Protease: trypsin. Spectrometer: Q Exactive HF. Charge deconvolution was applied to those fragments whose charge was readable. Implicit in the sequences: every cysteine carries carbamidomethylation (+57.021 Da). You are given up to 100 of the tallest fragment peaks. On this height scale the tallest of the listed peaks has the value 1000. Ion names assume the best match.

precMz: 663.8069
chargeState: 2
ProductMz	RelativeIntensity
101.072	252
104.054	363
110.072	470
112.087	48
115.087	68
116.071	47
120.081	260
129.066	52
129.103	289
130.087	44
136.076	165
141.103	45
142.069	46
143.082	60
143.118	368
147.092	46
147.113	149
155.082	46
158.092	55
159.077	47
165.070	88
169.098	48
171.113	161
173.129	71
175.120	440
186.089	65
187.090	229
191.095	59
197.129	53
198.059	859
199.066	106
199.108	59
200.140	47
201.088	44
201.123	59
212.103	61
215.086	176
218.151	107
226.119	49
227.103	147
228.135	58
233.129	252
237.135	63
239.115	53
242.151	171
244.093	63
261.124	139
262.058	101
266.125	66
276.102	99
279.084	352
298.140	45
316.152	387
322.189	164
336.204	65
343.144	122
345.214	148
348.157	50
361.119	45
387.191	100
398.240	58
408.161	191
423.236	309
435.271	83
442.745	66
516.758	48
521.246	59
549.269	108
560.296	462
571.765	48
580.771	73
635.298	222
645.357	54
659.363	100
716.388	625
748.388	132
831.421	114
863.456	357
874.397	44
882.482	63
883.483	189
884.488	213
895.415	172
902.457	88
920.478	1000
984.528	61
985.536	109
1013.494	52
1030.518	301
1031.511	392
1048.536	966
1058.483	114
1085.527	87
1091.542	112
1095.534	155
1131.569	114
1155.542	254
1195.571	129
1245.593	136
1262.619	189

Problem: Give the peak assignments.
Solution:
101.072  Q immonium
104.054  M immonium
110.072  H immonium
112.087  R-NH3 immonium
120.081  F immonium
158.092  y1-NH3
175.120  y1
186.089  internal QG
215.086  b2-CH4SO
237.135  internal VH
239.115  internal HT
276.102  internal M(+15.99)Q
279.084  b2
322.189  y2
343.144  b3-CH4SO
423.236  y3
560.296  y4
659.363  y5
716.388  y6
863.456  y7
920.478  y8
1030.518  y9-H2O
1031.511  y9-NH3
1048.536  y9
1131.569  y10-CH4SO
1195.571  y10

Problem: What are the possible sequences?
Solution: MM(+15.99)QGFGVHTFR (95%)

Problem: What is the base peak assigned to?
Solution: m/z 920.478 is assigned as y8, that is, the last 8 residues (GFGVHTFR), charge 1+.